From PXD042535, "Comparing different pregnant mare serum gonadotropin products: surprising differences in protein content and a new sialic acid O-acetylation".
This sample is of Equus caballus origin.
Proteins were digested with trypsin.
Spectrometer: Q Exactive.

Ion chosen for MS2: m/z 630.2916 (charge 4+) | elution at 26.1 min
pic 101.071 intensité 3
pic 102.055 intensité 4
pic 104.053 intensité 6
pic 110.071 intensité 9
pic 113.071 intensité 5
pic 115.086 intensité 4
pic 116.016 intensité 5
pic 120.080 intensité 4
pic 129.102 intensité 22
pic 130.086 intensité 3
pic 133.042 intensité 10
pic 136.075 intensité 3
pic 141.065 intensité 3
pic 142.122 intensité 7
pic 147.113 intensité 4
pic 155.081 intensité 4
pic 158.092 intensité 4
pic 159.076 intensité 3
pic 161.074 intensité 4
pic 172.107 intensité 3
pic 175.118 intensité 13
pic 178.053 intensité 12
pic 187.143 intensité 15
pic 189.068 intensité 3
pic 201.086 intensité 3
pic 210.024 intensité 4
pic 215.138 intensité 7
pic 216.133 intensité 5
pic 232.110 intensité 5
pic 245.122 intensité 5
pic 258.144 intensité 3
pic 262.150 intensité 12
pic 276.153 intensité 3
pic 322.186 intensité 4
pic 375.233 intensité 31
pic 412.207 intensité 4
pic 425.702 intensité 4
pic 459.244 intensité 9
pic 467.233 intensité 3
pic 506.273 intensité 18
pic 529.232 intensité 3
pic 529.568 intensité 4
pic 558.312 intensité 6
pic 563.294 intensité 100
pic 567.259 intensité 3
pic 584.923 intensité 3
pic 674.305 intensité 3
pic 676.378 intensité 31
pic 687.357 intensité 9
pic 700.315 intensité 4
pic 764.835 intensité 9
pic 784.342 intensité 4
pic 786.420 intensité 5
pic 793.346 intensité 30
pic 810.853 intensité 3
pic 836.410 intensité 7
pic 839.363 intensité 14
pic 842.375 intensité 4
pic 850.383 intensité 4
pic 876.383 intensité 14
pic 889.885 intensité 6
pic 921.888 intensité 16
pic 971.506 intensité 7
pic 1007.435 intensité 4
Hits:
1. SKKEDSC(+57.02)QLDHAQ(+0.98)GPC(+57.02)LGMISR: fair
2. SKKEDSC(+57.02)Q(+0.98)LDHAQGPC(+57.02)LGMISR: speculative
These differ only in where the modification sits.
Observed mass: 2517.137 Da
Annotation under the best match: {"y1": 175.118, "y2": 262.150, "y3": 375.233, "y4": 506.273, "y5": 563.294, "y6": 676.378, "y7": 836.410, "y8^2+": 467.233, "b2": 216.133, "b12^2+": 700.315, "b13^2+": 764.835, "b14^2+": 793.346, "b14^3+": 529.232, "b16^2+": 921.888, "y1-NH3": 158.092, "y2-NH3": 245.122, "b14-H2O^2+": 784.342, "internal GP": 155.081, "internal GM-CO": 161.074, "internal GM": 189.068, "internal AQ(+0.98)": 201.086, "internal KE": 258.144, "immonium Q": 101.071, "immonium E": 102.055, "immonium M": 104.053, "immonium H": 110.071, "immonium C(cam)": 133.042, "b14^3+ M+1": 529.568}